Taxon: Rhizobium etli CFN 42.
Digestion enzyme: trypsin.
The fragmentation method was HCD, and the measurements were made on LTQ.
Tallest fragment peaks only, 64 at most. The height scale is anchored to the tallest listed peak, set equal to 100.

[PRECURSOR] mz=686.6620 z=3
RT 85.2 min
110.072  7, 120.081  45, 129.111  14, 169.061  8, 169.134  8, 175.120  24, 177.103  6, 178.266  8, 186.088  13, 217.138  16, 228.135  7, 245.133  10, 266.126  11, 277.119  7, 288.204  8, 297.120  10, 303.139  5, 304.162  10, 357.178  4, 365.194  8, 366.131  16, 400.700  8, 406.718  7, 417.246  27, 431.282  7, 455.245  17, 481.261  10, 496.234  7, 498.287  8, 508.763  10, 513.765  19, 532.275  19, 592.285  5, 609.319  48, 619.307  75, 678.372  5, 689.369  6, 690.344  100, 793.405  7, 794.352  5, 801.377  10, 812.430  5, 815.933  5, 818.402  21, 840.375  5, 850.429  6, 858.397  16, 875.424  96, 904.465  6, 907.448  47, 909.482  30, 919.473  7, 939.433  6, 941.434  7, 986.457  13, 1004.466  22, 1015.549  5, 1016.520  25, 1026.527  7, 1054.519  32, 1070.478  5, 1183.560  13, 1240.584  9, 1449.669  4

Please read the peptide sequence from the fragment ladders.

The neutral mass is 2056.964 Da for the 3+ precursor at m/z 686.6620.

y ladder, starting at 19.018 for water plus a proton, read from the C-terminus:
y1 175.120: +156.102 = R
y2 304.162: +129.042 = E
y3 417.246: +113.084 = L/I
y4 532.275: +115.029 = D
y5 619.307: +87.032 = S
y6 690.344: +71.037 = A
y7 818.402: +128.058 = Q
y8 875.424: +57.022 = G
y9 1004.466: +129.042 = tentatively E
y(n) 1449.669: +445.203 = a gap, left open
MH+ minus the last y ion: 608.30 = a gap, left open

For the b series, read from the N-terminus and start from a proton (1.007):
b2 245.133: +244.126 = possibly F + P, or L/I + M (order not shown)
b4 481.261: +236.128 = possibly H + V (order not shown)
b5 609.319: +128.058 = Q
b7 793.405: +184.086 = possibly P + S (order not shown)
b8 850.429: +57.024 = G
b9 907.448: +57.019 = G
b10 1054.519: +147.071 = F
b11 1183.560: +129.041 = tentatively E
b12 1240.584: +57.024 = G

Result: (244.126 Da)(236.128 Da)Q(184.086 Da)GGF(129.041 Da)GQASDLER, incomplete where a mass is shown. Each L may be isoleucine.

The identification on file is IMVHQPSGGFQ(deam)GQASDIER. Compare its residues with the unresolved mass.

IM weighs 244.125, for the gap of 244.126.
VH weighs 236.127, for the gap of 236.128.
PS weighs 184.085, for the gap of 184.086.
Q(deam) weighs 129.043, for the gap of 129.041.
The peptide's calculated mass is 2056.964 Da.

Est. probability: 0.99
Fragment matches:
* 110.072 = imm(H)
* 120.081 = imm(F)
* 175.120 = y1
* 186.088 = int. GQ
* 217.138 = a2
* 245.133 = b2
* 266.126 = int. HQ
* 277.119 = int. FQ(deam)
* 304.162 = y2
* 365.194 = int. VHQ
* 400.700 = y7-18^2
* 417.246 = y3
* 481.261 = b4
* 496.234 = int. MVHQ
* 532.275 = y4
* 592.285 = b11^2
* 609.319 = b5
* 619.307 = y5
* 690.344 = y6
* 793.405 = b7
* 801.377 = y7-17
* 818.402 = y7
* 850.429 = b8
* 858.397 = y8-17
* 875.424 = y8
* 907.448 = b9
* 986.457 = y9-18
* 1004.466 = y9
* 1026.527 = a10
* 1054.519 = b10
* 1183.560 = b11
* 1240.584 = b12
* 1449.669 = y14